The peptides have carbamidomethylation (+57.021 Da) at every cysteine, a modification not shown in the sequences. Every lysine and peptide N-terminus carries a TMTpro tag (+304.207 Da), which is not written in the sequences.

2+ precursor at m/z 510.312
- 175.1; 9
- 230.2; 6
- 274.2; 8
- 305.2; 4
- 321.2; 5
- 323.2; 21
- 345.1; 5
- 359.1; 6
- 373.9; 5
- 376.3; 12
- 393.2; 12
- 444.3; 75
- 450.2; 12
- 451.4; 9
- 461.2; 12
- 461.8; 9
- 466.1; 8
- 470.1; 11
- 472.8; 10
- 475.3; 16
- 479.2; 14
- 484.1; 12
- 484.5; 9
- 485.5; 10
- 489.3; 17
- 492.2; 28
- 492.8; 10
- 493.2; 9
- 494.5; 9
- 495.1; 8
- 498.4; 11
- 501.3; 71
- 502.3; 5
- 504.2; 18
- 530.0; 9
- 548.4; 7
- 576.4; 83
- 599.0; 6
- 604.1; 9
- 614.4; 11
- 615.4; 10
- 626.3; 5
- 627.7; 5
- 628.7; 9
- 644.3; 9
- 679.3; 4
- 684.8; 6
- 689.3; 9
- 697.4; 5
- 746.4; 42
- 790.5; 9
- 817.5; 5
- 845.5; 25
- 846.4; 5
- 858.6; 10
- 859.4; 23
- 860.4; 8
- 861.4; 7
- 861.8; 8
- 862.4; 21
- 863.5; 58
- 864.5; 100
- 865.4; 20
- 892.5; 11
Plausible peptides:
* AAELGVR, probability 0.75
* GVDGLVR, probability 0.15
Peak annotations under the best match:
- 576.4: b3
- 444.3: y4
- 501.3: precursor-H2O²⁺
- 746.4: b5
- 845.5: b6
- 376.3: b1
- 689.3: b4
- 175.1: y1
- 644.3: y6
- 274.2: y2
- 548.4: a3
- 817.5: a6
- 626.3: y6-H2O
- 846.4: b6 M+1

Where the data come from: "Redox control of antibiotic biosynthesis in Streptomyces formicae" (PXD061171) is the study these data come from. The origin of the sample is Streptomyces formicae. Recorded for this sample: material: whole-cell biomass; medium: SFM agar; time: 5 days growth. Proteins were cut into peptides with trypsin. Tandem mass spectra were obtained on Orbitrap Eclipse by means of CID fragmentation. Fragments were measured at unit resolution, so match them within 0.5 m/z.